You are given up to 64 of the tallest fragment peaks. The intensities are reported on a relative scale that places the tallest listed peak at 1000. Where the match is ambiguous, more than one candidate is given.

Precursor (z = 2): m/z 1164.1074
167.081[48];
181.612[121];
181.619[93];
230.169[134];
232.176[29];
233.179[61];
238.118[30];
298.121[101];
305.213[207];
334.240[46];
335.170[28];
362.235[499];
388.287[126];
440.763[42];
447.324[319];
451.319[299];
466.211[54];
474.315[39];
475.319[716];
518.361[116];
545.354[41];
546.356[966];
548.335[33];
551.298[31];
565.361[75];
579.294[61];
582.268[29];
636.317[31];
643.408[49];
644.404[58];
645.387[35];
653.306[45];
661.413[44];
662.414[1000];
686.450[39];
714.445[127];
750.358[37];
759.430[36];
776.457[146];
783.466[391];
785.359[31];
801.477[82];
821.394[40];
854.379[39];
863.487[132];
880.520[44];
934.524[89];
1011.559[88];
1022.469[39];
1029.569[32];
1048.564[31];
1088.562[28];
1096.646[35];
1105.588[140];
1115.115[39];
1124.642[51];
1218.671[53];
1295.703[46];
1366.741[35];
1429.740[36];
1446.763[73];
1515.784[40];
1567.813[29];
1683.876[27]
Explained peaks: 451.319: y1 | 565.361: y2 | 662.414: y3 | 776.457: y4 | 863.487: y5 | 934.524: y6 | 1048.564: y7 | 1105.588: y8 | 1218.671: y9 | 1446.763: y11 | 362.235: b1 | 475.319: b2 | 546.356: b3 | 643.408: b4 | 714.445: b5 | 548.335: y2-NH3 | 644.404: y3-H2O | 645.387: y3-NH3 | 759.430: y4-NH3 | 1088.562: y8-NH3 | 1429.740: y11-NH3 | 1515.784: y12-H3PO4 | 1683.876: y14-H3PO4 | 783.466: b6-H3PO4 | 880.520: b7-H3PO4 | 1011.559: b8-H3PO4 | 1124.642: b9-H3PO4 | 1295.703: b11-H3PO4 | 1366.741: b12-H3PO4 | 1567.813: b14-H3PO4 | 334.240: a1 | 447.324: a2 | 518.361: a3 | 686.450: a5 | 1115.115: precursor-H3PO4²⁺ | 305.213: tag ion
Possible sequences:
#1 (tmtpro)-GIAPAS(ph)PMLGNASNPNK(tmtpro) - 99%
Mods: a TMTpro tag on the N-terminus, phosphorylation on S6 and a TMTpro tag on K17; Elemental formula: C85[13C]14H166N23[15N]4O32PS; Monoisotopic mass: 2326.2002 Da; Matched intensity: 80%; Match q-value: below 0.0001; Protein: MAP/microtubule affinity-regulating kinase 3 (MARK3, P27448); Taxon: Homo sapiens; Neutral mass: 2326.200 Da; Stretches of unproven order: P7-M8

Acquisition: The sample analysed here came from Homo sapiens. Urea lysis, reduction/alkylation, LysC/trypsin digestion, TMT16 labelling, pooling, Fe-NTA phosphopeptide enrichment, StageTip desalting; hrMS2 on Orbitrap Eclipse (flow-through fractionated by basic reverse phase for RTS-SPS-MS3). Sample conditions: strain: RPE1; material: cells; tmt mix: wild type and Cdh1 mutant, barasertib and untreated. Cleaved with trypsin. Measured on Orbitrap Eclipse (HCD).